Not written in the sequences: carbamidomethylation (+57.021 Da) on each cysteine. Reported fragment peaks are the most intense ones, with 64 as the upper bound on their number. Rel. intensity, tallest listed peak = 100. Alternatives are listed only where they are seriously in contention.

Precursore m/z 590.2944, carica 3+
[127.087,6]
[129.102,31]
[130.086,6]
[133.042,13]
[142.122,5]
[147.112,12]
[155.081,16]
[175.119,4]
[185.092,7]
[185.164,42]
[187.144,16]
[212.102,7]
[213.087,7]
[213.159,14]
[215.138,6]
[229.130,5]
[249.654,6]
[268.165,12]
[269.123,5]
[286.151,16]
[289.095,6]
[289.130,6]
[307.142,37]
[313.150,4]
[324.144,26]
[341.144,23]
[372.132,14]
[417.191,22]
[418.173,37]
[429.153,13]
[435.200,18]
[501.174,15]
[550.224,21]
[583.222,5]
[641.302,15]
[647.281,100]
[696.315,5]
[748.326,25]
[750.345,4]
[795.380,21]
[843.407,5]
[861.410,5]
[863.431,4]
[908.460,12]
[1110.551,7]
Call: LVGPNCPGLLTPDQCK
Assignment confidence: 50%
Not ruled out: LVGPNCPGILTPDQCK (prob. 50%)
The sequence fits with Ile and with Leu.
Annotated peaks under the best match: 127.087 -> int GP-CO | 129.102 -> y1-H2O | 130.086 -> y1-NH3 | 133.042 -> imm. C(cam) | 147.112 -> y1 | 155.081 -> int GP | 185.092 -> int PD-CO | 185.164 -> a2 | 187.144 -> int LT-CO | 212.102 -> int PN | 213.087 -> int PD | 213.159 -> b2 | 215.138 -> int LT | 268.165 -> int PGL | 269.123 -> int GPN | 289.095 -> int QC | 289.130 -> y2-H2O | 307.142 -> y2 | 324.144 -> y5 2+ | 341.144 -> int PDQ | 372.132 -> int PNC | 417.191 -> y3-H2O | 418.173 -> y3-NH3 | 429.153 -> int GPNC | 435.200 -> y3 | 501.174 -> int PDQC | 550.224 -> y4 | 641.302 -> b6 | 647.281 -> y5 | 748.326 -> y6 | 750.345 -> y13 2+ | 795.380 -> b8 | 843.407 -> y7-H2O | 861.410 -> y7 | 908.460 -> b9 | 1110.551 -> y10-H2O

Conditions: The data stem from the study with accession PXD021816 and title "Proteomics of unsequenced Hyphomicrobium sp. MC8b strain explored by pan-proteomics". Organism of origin: Hyphomicrobium sp. MC8b. The sample: strain: MC8b; material: cells; medium: mineral minimal medium; time: exponential phase; genome: PRJEB40967. Proteins were subjected to digestion with trypsin. The mass spectrometer used for acquisition was Q Exactive HF.